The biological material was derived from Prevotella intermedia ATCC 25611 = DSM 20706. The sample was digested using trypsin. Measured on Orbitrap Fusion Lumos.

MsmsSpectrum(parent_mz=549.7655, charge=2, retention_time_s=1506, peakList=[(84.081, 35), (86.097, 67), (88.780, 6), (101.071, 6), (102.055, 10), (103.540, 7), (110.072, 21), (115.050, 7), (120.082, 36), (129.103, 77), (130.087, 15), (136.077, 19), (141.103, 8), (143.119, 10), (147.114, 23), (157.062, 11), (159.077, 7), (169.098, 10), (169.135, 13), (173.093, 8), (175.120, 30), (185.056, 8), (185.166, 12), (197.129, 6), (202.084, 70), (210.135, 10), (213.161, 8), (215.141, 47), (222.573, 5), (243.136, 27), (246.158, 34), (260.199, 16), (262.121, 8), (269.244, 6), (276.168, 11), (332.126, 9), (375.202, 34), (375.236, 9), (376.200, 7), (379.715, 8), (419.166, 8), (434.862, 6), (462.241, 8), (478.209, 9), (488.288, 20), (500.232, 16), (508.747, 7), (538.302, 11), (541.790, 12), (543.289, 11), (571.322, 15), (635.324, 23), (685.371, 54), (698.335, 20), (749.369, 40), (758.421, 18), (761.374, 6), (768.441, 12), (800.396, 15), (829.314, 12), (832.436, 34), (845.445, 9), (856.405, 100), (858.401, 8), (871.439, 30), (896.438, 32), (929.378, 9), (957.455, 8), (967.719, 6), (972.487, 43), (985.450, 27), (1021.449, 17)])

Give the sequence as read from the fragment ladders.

Precursor m/z 549.7655 at 2+ works out to 1097.516 Da neutral mass.

y ions: C-terminus first, starting mass water plus a proton (19.018):
y1 175.120: +156.102 = R
y2 276.168: +101.048 = T
y3 375.236: +99.068 = V
y4 538.302: +163.066 = Y
y5 698.335: +160.033 = C(+57.02)
y7 856.405: +158.070 = possibly A + S, or G + T (order not shown)
y8 985.450: +129.045 = E
Whole peptide (MH+) minus the last y ion: 113.07 = L/I

Sequence with mass gaps: LE[158.070 Da]C[Carbamidomethyl]YVTR. Leu and Ile weigh the same, so both are written L.

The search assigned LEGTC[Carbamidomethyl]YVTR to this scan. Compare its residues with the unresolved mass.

Gap 158.070 -> GT (158.069)
Calculated mass 1097.518 Da; observed 1097.516 Da.

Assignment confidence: almost certain
Assignments: 86.097 = imm L/I, 102.055 = imm E, 136.077 = imm Y, 175.120 = y1, 215.141 = a2, 243.136 = b2, 276.168 = y2, 375.236 = y3, 538.302 = y4, 698.335 = y5, 856.405 = y7, 985.450 = y8